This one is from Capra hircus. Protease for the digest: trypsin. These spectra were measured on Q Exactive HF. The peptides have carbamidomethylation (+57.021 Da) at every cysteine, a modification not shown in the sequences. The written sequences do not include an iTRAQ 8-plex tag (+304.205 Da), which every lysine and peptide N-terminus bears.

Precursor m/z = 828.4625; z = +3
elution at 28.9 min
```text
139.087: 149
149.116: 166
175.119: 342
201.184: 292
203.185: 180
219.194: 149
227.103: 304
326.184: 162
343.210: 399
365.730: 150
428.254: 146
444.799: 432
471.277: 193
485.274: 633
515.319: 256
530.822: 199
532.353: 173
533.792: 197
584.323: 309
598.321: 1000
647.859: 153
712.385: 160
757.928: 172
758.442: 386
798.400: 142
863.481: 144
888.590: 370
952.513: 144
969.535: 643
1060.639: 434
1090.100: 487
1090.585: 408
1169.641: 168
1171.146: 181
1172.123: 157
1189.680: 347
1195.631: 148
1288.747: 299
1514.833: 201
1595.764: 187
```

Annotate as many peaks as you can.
{"175.12": "y1", "227.10": "int(PE)", "326.18": "y3-NH3", "343.21": "y3", "428.25": "b5²⁺", "444.80": "y5²⁺", "485.27": "b6²⁺", "515.32": "b2-NH3", "530.82": "y7²⁺", "532.35": "b2", "533.79": "b7²⁺", "598.32": "b8²⁺", "647.86": "b9²⁺", "712.39": "b10²⁺", "757.93": "y11²⁺", "758.44": "b4", "798.40": "b12²⁺", "863.48": "y13²⁺", "888.59": "y5", "952.51": "b6-NH3", "969.54": "b6", "1060.64": "y7", "1189.68": "y8", "1195.63": "b8", "1288.75": "y9", "1514.83": "y11"}

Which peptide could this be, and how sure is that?
ARPEPNPEVEGDLKPAR
Certainty: 0.99

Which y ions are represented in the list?
y1, y3, y5, y7, y8, y9, y11 and y13.

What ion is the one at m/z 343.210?
The ion at m/z 343.210 is y3, corresponding to the last 3 residues (PAR), charge 1+.

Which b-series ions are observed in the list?
b2, b4, b5, b6, b7, b8, b9, b10 and b12.

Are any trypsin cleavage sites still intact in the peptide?
No site was missed.